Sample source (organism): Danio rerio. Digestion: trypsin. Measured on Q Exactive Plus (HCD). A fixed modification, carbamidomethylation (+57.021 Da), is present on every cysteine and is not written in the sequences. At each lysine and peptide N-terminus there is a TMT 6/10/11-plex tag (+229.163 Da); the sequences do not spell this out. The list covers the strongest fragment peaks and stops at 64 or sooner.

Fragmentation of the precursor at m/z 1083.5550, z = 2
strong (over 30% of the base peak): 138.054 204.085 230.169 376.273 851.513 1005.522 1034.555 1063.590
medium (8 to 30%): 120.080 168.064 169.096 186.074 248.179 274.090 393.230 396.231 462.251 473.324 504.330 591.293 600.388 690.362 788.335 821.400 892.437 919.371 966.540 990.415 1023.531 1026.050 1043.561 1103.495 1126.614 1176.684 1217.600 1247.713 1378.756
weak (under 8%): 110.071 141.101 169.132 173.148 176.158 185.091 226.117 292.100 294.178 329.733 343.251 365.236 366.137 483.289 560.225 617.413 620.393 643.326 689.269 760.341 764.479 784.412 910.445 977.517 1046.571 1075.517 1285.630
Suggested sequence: YS(ph)EVMALPDSFIQK
Est. probability: 99%
Chemical formula: C90[13C]8H155N18[15N]2O30PS
Calculated monoisotopic mass: 2165.0885 Da
Matched intensity: 68%
Protein match: Pyruvate kinase (pklr, Q7SXK3)
Position in protein: 8-21
Order taken from the database: none
Peak annotations:
| m/z | ion |
|---|---|
| 1034.56 | precursor-H3PO4^2 |
| 1063.59 | y(7) |
| 230.17 | tag ion |
| 851.51 | y(5) |
| 376.27 | y(1) |
| 1005.52 | b(7)-H3PO4 |
| 892.44 | b(6)-H3PO4 |
| 504.33 | y(2) |
| 591.29 | b(3)-H3PO4 |
| 462.25 | b(2)-H3PO4 |
| 1103.50 | b(7) |
| 788.34 | b(4) |
| 990.42 | b(6) |
| 1217.60 | b(9)-H3PO4 |
| 393.23 | b(1) |
| 966.54 | y(6) |
| 821.40 | b(5)-H3PO4 |
| 919.37 | b(5) |
| 120.08 | Imm-F |
| 690.36 | b(4)-H3PO4 |
| 1378.76 | y(10) |
| 1247.71 | y(9) |
| 600.39 | y(3)-NH3 |
| 1176.68 | y(8) |
| 764.48 | y(4) |
| 365.24 | a(1) |
| 689.27 | b(3) |
| 617.41 | y(3) |
| 1046.57 | y(7)-NH3 |
| 760.34 | a(4) |
| 560.23 | b(2) |